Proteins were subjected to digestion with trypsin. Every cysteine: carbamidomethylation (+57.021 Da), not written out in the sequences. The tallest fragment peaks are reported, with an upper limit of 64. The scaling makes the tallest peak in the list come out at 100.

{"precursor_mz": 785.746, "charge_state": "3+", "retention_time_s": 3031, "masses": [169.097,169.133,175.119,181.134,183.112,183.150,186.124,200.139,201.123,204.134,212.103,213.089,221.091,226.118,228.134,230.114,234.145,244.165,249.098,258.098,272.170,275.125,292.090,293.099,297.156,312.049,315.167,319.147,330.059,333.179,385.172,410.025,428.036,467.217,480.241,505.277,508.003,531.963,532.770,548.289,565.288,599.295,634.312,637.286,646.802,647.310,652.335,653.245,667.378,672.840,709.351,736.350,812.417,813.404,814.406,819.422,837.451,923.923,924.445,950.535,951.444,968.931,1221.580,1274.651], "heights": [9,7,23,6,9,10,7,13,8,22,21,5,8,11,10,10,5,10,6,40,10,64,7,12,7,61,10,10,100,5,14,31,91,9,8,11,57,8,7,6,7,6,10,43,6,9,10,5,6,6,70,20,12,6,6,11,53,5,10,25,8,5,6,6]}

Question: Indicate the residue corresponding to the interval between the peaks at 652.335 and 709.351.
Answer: The step is 57.016; glycine (G) has residue mass 57.021 and matches it.

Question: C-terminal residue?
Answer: Lysine, written K.

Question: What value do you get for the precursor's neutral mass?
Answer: Taking the proton mass 1.00728 off the m/z and then multiplying by 3 gives 2354.216 Da.

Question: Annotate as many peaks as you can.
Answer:
y(2)+: 204.134
y(3)+: 333.179
y(4)+: 480.241
y(6)+: 652.335
y(7)+: 709.351
y(8)+: 837.451
y(9)+: 950.535
b(2)+: 275.125
b(5)+: 637.286
b(5)++: 319.147
b(6)+: 736.350
b(8)+: 951.444
b(9)++: 532.770
b(11)++: 646.802
y(2)-H2O+: 186.124
y(3)-H2O+: 315.167
y(6)-H2O+: 634.312
y(8)-H2O+: 819.422
b(3)-H2O+: 385.172
b(8)-H2O++: 467.217
internal GTA-H2O: 212.103
internal GTA: 230.114

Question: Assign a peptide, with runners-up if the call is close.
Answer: {"HHQAYVTNLNNLIKGTAFEGK": "almost certain, 99%"}